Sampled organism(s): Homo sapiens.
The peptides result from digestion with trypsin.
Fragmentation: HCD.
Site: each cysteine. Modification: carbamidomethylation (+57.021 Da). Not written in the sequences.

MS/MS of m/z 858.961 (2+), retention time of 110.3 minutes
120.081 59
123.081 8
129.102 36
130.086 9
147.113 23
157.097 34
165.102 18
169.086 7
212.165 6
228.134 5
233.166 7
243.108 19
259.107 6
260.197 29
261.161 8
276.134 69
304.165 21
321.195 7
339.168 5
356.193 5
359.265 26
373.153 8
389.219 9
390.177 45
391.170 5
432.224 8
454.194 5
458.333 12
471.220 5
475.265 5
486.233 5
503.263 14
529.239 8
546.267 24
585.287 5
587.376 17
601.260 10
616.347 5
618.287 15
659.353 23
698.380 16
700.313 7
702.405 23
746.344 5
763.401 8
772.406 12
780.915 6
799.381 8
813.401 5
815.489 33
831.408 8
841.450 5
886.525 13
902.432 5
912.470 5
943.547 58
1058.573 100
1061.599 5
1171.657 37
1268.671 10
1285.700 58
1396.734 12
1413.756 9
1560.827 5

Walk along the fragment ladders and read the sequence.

For precursor m/z 858.961 and charge 2+: neutral mass 1715.907 Da.

y ladder from the C-terminus, baseline water + proton = 19.018:
y1 147.113: +128.095 = K
y2 260.197: +113.084 = L/I
y3 359.265: +99.068 = V
y4 458.333: +99.068 = V
y5 587.376: +129.043 = E
y6 702.405: +115.029 = D
y7 815.489: +113.084 = L/I
y8 886.525: +71.036 = A
y9 943.547: +57.022 = G
y10 1058.573: +115.026 = D
y11 1171.657: +113.084 = L/I
y12 1285.700: +114.043 = N
y13 1413.756: +128.056 = Q
y14 1560.827: +147.071 = F
Between the last y ion and the whole peptide (MH+): 156.09 = tentatively R, or G + V, order unknown

For the b series, read from the N-terminus and start from a proton (1.007):
b ion 157.097: +156.090 = tentatively R, or G + V, order unknown
b ion 304.165: +147.068 = F
b ion 432.224: +128.059 = Q
b ion 546.267: +114.043 = N
b ion 659.353: +113.086 = L/I
b ion 902.432: +243.079 = tentatively D + Q, or E + N, order unknown

The steps fix <156.090>FQNLDGALDEVVLK, where a mass stands for residues that they leave open. L stands for leucine or isoleucine, which have the same mass.

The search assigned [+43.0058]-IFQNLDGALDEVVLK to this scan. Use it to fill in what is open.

[+43.0058]-I weighs 156.090, for the gap of 156.090.
Peptide mass: 1715.909 Da (calculated).

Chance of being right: 99%
Ions assigned: y1 (147.113); y2 (260.197); y3 (359.265); y4 (458.333); y5 (587.376); y6 (702.405); y7 (815.489); y8 (886.525); y9 (943.547); y10 (1058.573); y11 (1171.657); y12 (1285.700); y13 (1413.756); y14 (1560.827); y14^2+ (780.915); b1 (157.097); b2 (304.165); b3 (432.224); b4 (546.267); b5 (659.353); b8 (902.432); y1-NH3 (130.086); y12-NH3 (1268.671); y13-NH3 (1396.734); y13-H2O^2+ (698.380); y14-NH3^2+ (772.406); b4-NH3 (529.239); a1 (129.102); internal NL (228.134); internal QN (243.108); internal FQ (276.134); internal QNL (356.193); internal FQN (390.177); internal QNLD (471.220); internal FQNL (503.263); immonium F (120.081)